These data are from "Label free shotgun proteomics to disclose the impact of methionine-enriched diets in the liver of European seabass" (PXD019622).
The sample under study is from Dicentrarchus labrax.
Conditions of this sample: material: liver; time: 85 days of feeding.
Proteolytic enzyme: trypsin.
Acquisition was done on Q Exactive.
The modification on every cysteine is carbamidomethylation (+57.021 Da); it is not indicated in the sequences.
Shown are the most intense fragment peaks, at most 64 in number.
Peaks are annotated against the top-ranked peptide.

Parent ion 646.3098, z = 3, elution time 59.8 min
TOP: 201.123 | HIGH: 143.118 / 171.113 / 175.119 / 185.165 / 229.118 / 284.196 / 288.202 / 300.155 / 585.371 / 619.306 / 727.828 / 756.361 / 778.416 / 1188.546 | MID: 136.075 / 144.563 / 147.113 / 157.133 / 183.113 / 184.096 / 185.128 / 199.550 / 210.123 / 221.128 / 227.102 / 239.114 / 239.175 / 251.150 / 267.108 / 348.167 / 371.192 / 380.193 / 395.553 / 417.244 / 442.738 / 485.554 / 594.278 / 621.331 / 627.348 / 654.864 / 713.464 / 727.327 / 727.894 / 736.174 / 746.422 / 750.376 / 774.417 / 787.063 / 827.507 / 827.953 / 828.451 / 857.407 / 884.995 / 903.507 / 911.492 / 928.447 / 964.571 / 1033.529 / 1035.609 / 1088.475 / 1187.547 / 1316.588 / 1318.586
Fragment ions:
175.12: y1
288.20: y2
417.24: y3
619.31: y5
756.36: y6
857.41: y7
928.45: y8
1088.48: y9
1187.55: y10
594.28: y10^2
1316.59: y11
727.33: y12^2
229.12: b2
300.16: b3
371.19: b4
621.33: b6
750.38: b7
201.12: a2
157.13: int(LA-CO)
185.13: int(LA)
239.11: int(TH)
251.15: int(LH)
267.11: int(HE)
380.19: int(LHE)
727.83: y12^2 isotope
1188.55: y10 isotope
Call: DLAALHEVCATHSDELR
Est. probability: 99%
Next best: n/a
Elemental formula: C80H129N25O29S | Error: -1.7 ppm | Intensity explained: 54% | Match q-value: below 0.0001 | Source protein: Ras GTPase-activating protein 1 (LOC127376648, A0A8C4P136) | Position in protein: 996-1012 | Protein's organism: Dicentrarchus labrax | Measured neutral mass: 1935.908 Da
Likely co-fragmented peptide: VALVTFNSAAHNKPSLIR/3 at m/z 646.71, with b2 171.11, b3 284.20, y5 585.37, y6 713.46, y7 827.51, y8 964.57, y9 1035.61